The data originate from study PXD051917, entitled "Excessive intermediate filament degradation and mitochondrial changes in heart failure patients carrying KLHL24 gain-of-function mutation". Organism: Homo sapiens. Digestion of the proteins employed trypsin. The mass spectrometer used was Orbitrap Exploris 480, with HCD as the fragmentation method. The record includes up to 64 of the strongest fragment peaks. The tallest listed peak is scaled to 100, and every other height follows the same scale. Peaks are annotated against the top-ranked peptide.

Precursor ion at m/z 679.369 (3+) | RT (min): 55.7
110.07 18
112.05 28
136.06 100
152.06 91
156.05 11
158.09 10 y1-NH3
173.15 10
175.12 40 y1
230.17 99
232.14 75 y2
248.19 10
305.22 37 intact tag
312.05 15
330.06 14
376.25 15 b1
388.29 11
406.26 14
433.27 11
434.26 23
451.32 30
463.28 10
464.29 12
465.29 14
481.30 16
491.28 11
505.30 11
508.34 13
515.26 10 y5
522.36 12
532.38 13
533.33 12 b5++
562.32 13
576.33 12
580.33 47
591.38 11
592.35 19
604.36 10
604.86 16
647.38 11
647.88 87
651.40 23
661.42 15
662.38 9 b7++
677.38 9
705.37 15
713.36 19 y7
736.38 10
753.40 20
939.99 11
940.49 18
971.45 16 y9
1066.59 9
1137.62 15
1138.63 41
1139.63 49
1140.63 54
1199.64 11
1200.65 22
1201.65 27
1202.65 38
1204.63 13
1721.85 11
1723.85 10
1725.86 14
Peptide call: [TMTpro]-AAK[TMTpro]ADEEPTPADGR [fairly high, 90%]
Calculated monoisotopic mass: 2035.0831 Da
Share of listed intensity explained: 16%
Bonds covered: 6 of 13
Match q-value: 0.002
Source protein: Uncharacterized protein KIAA1143 (KIAA1143, Q96AT1)
Protein positions: 81-94
Species: Homo sapiens
Neutral mass: 2035.085 Da